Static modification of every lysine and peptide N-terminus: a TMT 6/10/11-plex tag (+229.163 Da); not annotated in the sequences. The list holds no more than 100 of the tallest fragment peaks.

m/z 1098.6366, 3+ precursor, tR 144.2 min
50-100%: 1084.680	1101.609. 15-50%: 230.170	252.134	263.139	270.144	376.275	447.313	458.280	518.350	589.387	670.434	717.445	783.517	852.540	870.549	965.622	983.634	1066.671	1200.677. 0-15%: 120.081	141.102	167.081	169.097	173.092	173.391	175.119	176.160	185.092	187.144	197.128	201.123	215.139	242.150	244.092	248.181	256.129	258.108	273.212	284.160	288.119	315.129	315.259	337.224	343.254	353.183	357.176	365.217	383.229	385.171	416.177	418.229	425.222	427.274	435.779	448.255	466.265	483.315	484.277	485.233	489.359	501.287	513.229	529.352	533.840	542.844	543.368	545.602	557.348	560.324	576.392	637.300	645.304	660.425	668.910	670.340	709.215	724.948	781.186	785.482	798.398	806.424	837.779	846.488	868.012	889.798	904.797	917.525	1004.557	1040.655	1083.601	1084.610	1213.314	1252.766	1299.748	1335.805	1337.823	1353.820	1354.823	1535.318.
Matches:
* LDVLLSLTPATITADQLVVPSAEGAAAAK, 99%
Elemental formula: C142[13C]8H255N33[15N]2O46
Calculated mass: 3292.8900 Da
Mass error: -0.6 ppm
Share of listed intensity explained: 81%
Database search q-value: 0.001
Organism: Drosophila melanogaster
Observed mass: 3292.888 Da
Residues whose order the peaks leave open: P9-A10, I12-L17
Ions assigned: [(376.275, "y1"), (447.313, "y2"), (518.350, "y3"), (589.387, "y4"), (660.425, "y5"), (717.445, "y6"), (846.488, "y7"), (917.525, "y8"), (1004.557, "y9"), (1101.609, "y10"), (1200.677, "y11"), (1299.748, "y12"), (343.254, "b1"), (458.280, "b2"), (557.348, "b3"), (670.434, "b4"), (783.517, "b5"), (870.549, "b6"), (983.634, "b7"), (1084.680, "b8"), (1252.766, "b10"), (1353.820, "b11"), (1083.601, "y10-H2O"), (852.540, "b6-H2O"), (965.622, "b7-H2O"), (1066.671, "b8-H2O"), (1335.805, "b11-H2O"), (315.259, "a1"), (529.352, "a3"), (141.102, "internal PA-CO"), (167.081, "internal PS-H2O"), (169.097, "internal PA"), (173.092, "internal AT"), (185.092, "internal PS"), (187.144, "internal LT-CO"), (197.128, "internal VP"), (201.123, "internal LS"), (215.139, "internal LT"), (242.150, "internal QL"), (244.092, "internal DQ"), (252.134, "internal TPA-H2O"), (256.129, "internal PSA"), (258.108, "internal AEG"), (270.144, "internal TPA"), (284.160, "internal VPS"), (288.119, "internal TAD"), (315.129, "internal ADQ"), (357.176, "internal DQL"), (383.229, "internal LTPA"), (385.171, "internal PSAE"), (416.177, "internal TADQ"), (484.277, "internal PATIT"), (513.229, "internal PSAEGA"), (230.170, "tag ion"), (1084.610, "y10-H2O isotope"), (1354.823, "b11 isotope")]

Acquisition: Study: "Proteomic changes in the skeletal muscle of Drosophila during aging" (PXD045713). organism=Drosophila melanogaster. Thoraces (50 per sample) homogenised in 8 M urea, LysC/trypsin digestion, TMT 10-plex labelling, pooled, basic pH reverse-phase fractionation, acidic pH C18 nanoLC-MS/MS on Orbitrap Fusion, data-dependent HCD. Experimental condition: run type: fraction series; strain: w1118; material: thorax (skeletal muscle), male; mixed conditions: age 1 week and 8 weeks; fraction: 15. Cleavage enzyme: trypsin. Instrument: Orbitrap Fusion; fragmentation: HCD.